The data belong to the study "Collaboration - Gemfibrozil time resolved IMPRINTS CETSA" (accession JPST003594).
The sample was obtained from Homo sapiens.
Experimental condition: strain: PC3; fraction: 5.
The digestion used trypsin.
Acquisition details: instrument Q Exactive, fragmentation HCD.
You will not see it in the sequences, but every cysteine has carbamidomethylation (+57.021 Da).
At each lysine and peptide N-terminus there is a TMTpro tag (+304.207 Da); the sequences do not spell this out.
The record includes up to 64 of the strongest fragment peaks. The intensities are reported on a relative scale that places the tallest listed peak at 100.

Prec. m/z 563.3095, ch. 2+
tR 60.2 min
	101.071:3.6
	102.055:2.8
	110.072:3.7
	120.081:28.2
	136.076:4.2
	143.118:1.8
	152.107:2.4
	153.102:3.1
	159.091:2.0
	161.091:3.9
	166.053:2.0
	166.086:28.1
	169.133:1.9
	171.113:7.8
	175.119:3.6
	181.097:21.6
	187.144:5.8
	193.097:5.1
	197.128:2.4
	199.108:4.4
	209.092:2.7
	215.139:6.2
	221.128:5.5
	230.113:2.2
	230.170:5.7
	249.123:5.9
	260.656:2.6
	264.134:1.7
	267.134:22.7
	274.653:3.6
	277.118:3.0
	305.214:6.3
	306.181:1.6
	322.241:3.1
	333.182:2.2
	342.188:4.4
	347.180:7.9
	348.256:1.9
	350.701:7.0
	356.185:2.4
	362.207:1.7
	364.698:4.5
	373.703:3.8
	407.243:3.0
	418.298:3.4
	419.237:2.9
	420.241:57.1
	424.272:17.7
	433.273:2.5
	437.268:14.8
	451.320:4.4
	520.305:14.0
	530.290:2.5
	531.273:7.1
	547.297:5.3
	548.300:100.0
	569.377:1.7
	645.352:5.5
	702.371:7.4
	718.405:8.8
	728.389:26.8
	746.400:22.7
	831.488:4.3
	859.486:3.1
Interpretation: DQPTLTF
Confidence: near certain
Mods: only the fixed ones
Precursor error: +0.5 ppm
Matched intensity: 71%
Source protein: BRISC and BRCA1-A complex member 2 (BABAM2, Q9NXR7)
Protein's organism: Homo sapiens
Measured neutral mass: 1124.604 Da
Stretches of unproven order: none
Explained peaks: y1 (166.086), y2 (267.134), b1 (420.241), b2 (548.300), b3 (645.352), b4 (746.400), b5 (859.486), y2-H2O (249.123), y3-H2O (362.207), b2-H2O (530.290), b2-NH3 (531.273), b4-H2O (728.389), a2 (520.305), a4 (718.405), a5 (831.488), int. PT-CO (171.113), int. PT-H2O (181.097), int. TL-CO (187.144), int. TL-H2O (197.128), int. PT (199.108), int. TL (215.139), imm. Q (101.071), imm. F (120.081), whole tag (305.214)